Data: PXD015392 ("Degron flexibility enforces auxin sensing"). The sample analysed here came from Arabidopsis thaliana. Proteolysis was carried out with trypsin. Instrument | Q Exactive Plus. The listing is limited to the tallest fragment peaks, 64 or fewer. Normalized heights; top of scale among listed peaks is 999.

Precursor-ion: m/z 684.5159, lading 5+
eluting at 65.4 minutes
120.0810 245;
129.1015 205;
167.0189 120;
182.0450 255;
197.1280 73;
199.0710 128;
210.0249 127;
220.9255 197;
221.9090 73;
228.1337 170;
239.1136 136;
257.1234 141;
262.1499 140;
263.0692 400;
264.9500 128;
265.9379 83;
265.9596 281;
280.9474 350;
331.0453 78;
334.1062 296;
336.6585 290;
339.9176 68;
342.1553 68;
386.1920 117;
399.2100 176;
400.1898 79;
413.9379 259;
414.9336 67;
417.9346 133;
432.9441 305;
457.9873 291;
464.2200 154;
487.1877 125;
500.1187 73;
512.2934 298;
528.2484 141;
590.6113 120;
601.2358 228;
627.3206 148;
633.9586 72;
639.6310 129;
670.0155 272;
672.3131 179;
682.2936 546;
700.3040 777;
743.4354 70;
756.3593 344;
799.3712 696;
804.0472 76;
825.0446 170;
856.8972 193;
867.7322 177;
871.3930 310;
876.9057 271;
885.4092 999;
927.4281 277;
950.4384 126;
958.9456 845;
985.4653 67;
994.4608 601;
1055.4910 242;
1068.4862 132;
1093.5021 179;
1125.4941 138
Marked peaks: y2 262.15 | y3 399.21 | y4 512.29 | y5 627.32 | y6 756.36 | y7 871.39 | y14^2 856.90 | y15^2 885.41 | y15^3 590.61 | y16^2 958.95 | y16^3 639.63 | y17^2 994.46 | y19^2 1125.49 | b3 342.16 | b6 601.24 | b7 700.30 | b8 799.37 | b8^2 400.19 | b9 927.43 | b9^2 464.22 | b10 1055.49 | b10^2 528.25 | y15-NH3^2 876.91 | y16-NH3^2 950.44 | y17-H2O^2 985.47 | y19-CH4SO^2 1093.50 | b7-H2O 682.29 | a7 672.31 | int VQ 228.13 | int QQ 257.12 | int DM(ox) 263.07 | int DM(ox)A 334.11 | Imm-F 120.08
Best candidate: GFHGDSVVQQIDM(ox)AFGNSNRQEIDEDLHSR isolated at M+1 [0.99]
Formula: C142H217N45O52S | Theoretical neutral mass: 3416.5440 Da | Backbone bonds with an ion: 17 of 29 | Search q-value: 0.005 | Residues whose order the peaks leave open: G1-H3, G4-S6, D12-M13, N17-I23, S29-R30